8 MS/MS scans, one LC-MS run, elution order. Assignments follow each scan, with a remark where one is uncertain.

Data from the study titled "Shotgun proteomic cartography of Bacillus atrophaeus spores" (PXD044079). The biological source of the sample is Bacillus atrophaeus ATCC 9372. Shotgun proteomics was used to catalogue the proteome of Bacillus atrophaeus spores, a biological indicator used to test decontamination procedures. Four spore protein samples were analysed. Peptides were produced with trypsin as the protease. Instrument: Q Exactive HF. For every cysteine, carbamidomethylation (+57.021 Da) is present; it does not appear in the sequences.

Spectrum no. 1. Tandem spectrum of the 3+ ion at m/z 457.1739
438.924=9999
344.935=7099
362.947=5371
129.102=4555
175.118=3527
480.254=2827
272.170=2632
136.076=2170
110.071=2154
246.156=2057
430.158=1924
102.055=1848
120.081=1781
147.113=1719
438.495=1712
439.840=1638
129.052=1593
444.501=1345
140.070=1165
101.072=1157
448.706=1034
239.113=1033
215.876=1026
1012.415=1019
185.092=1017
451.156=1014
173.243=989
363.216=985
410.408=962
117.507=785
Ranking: no confident match

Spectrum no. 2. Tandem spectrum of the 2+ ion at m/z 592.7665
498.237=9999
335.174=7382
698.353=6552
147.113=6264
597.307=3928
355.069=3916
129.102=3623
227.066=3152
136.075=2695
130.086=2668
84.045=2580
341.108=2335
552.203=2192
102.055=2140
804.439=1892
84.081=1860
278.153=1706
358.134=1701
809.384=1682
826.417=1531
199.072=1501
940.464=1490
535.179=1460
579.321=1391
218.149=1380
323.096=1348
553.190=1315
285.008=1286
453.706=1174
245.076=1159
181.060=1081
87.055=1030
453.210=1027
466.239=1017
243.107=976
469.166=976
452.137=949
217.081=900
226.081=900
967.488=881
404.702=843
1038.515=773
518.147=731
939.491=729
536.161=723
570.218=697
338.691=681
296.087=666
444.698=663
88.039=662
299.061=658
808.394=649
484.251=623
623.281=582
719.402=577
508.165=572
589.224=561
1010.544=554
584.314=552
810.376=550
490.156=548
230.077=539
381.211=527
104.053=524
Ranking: {"EDNQTVYGMK": "fairly confident, 90%"}
Elemental formula: C49H77N13O19S | Share of listed intensity explained: 67% | Backbone bonds with an ion: 8 of 9
Annotation: 147.113 y(1) +K, 278.153 y(2) +M, 335.174 y(3) +G, 498.237 y(4) +Y, 597.307 y(5) +V, 698.353 y(6) +T, 826.417 y(7) +Q, 940.464 y(8) +N, 245.076 b(2) +ED, 129.102 y(1)-H2O, 130.086 y(1)-NH3, 808.394 y(7)-H2O, 809.384 y(7)-NH3, 404.702 y(7)-H2O++, 227.066 b(2)-H2O, 341.108 b(3)-H2O, 469.166 b(4)-H2O, 570.218 b(5)-H2O, 102.055 a(1), 217.081 a(2), 230.077 int DN, 243.107 int NQ, 358.134 int DNQ, 84.045 Imm-E-H2O, 84.081 Imm-K-NH3, 87.055 Imm-N, 88.039 Imm-D, 104.053 Imm-M, 136.075 Imm-Y
Likely interfering peptide: RPPDLPQYAK [z=2] - 218.149 y(2), 381.211 y(3), 466.239 b(4), 579.321 b(5), 804.439 b(7)

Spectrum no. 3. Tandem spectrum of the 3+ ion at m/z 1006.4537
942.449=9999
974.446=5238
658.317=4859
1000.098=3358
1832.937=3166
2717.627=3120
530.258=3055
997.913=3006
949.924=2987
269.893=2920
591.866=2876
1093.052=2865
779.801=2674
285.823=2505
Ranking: unassigned

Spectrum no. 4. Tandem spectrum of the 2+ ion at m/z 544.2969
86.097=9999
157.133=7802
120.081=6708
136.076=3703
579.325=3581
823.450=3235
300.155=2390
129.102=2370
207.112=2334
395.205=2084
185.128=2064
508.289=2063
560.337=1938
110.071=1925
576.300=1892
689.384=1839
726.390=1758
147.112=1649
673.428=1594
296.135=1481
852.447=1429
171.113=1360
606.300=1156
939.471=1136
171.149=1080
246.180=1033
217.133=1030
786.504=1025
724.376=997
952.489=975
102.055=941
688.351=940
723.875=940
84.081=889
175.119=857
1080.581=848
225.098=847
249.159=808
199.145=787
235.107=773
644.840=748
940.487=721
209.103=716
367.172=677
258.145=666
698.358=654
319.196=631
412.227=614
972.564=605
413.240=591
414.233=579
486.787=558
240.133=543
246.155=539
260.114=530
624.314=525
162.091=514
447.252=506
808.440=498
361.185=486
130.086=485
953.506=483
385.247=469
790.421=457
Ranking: unassigned
Some peaks fit a peptide that may have been co-isolated: AIASHAKEPFALGYR [z=3] - 175.119 y(1), 185.128 b(2), 395.205 y(3), 508.289 y(4), 579.325 y(5), 726.390 y(6), 823.450 y(7), 952.489 y(8), 1080.581 y(9)

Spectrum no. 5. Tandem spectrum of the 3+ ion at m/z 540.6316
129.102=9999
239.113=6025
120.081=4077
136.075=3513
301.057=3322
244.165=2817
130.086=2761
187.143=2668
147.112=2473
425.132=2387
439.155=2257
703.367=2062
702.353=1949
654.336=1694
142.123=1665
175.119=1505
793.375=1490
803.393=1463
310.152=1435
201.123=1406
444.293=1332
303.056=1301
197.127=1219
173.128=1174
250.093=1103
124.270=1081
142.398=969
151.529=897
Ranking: {"ITVFDKLTYASHPK": "fairly confident, 90%"}
Elemental formula: C76H118N18O21 | Share of listed intensity explained: 53% | Backbone bonds with an ion: 5 of 13 | Source protein: dTDP-glucose 4,6-dehydratase (BATR1942_16830, A0ABM5M271) | Location: 30-43
Annotation: 147.112 y(1) +K, 244.165 y(2) +P, 702.353 y(6), 803.393 y(7) +T, 703.367 y(12)++, 129.102 y(1)-H2O, 130.086 y(1)-NH3, 197.127 b(2)-H2O, 187.143 a(2), 120.081 Imm-F, 136.075 Imm-Y

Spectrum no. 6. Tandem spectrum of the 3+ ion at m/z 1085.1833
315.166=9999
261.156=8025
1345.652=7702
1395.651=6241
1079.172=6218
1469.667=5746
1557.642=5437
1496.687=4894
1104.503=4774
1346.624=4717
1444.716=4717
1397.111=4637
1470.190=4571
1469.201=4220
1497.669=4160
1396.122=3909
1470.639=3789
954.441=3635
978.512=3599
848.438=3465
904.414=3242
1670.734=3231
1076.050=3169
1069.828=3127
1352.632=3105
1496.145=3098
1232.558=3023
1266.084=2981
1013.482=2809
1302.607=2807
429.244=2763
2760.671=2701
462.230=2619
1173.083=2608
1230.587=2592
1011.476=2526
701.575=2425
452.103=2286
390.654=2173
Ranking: unknown

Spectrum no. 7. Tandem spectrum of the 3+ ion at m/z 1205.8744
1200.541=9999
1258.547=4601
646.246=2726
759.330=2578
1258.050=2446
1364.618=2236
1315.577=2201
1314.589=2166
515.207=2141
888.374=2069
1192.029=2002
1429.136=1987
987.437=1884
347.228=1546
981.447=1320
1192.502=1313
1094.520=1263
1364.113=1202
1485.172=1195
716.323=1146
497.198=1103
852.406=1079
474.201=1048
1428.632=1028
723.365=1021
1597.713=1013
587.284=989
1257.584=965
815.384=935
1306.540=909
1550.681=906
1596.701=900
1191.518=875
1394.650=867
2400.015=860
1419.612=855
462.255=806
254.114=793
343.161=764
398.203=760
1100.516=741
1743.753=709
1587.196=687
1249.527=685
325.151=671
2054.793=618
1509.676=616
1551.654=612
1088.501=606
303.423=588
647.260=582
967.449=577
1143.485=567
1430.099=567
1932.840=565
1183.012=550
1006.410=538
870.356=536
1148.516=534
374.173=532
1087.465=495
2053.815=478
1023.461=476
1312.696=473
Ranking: none found

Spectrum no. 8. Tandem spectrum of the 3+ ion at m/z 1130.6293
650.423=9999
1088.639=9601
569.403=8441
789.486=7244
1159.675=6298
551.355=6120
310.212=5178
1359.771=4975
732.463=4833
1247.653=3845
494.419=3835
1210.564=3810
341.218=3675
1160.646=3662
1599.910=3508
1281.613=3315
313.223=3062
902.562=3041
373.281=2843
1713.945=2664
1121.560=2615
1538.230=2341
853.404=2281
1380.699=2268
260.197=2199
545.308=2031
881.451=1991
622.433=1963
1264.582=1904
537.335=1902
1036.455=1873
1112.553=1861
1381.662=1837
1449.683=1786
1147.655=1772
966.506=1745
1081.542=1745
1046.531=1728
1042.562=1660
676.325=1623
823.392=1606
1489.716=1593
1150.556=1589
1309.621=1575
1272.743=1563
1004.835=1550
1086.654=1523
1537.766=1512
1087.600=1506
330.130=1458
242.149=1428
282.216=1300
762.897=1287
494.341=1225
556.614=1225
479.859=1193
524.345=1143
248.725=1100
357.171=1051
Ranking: unidentified
Some peaks fit a peptide that may have been co-isolated: LAGVPIVPGSQGIINNAEEAVSLAGEIGYPVIIK [z=3] - 242.149 b(3), 260.197 y(2), 341.218 b(4), 373.281 y(3), 551.355 b(6), 569.403 y(5), 650.423 b(7), 732.463 y(6), 789.486 y(7), 1088.639 y(10), 1159.675 y(11)